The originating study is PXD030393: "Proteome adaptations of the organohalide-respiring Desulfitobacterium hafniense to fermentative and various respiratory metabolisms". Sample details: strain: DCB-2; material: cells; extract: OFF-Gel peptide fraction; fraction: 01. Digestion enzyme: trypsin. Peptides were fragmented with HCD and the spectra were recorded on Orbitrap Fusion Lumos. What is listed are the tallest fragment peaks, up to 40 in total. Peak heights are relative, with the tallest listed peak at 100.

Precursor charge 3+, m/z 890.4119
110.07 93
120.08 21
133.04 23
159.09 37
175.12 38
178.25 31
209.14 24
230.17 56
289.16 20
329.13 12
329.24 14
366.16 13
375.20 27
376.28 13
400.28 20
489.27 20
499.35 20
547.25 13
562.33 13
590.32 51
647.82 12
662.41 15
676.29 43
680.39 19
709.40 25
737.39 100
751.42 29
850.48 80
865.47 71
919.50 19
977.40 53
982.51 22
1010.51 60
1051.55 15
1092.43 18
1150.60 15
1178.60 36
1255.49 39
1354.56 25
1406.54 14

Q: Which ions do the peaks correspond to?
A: y1 +R 175.12 | y2 +N 289.16 | y4 +EE 547.25 | y5 +E 676.29 | y7 +WD 977.40 | y8 +D 1092.43 | y9 +Y 1255.49 | y10 +V 1354.56 | b1 +(tmt)-V 329.24 | b2 +C(cam) 489.27 | b3 +T 590.32 | b4 +F 737.39 | b5 +I 850.48 | b6 +C(cam) 1010.51 | b8 +PA 1178.60 | a3 562.33 | a4 709.40 | a6 982.51 | a8 1150.60 | internal-C(cam)PA 329.13 | immonium H 110.07 | immonium F 120.08 | immonium C(cam) 133.04 | immonium W 159.09 | tag ion 230.17

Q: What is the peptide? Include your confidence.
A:
1. (tmt)-VC(cam)TFIC(cam)PAHVYDWDEEENR: 99%

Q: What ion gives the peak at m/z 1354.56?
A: Ion: y10. m/z: 1354.56. Corresponds to the last 10 residues (VYDWDEEENR), charge 1+.

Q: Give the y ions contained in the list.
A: y1, y2, y4, y5, y7, y8, y9 and y10.

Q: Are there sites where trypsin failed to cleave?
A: No, none.

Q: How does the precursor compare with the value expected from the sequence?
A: Theoretical m/z 890.4036; mass error +9.3 ppm.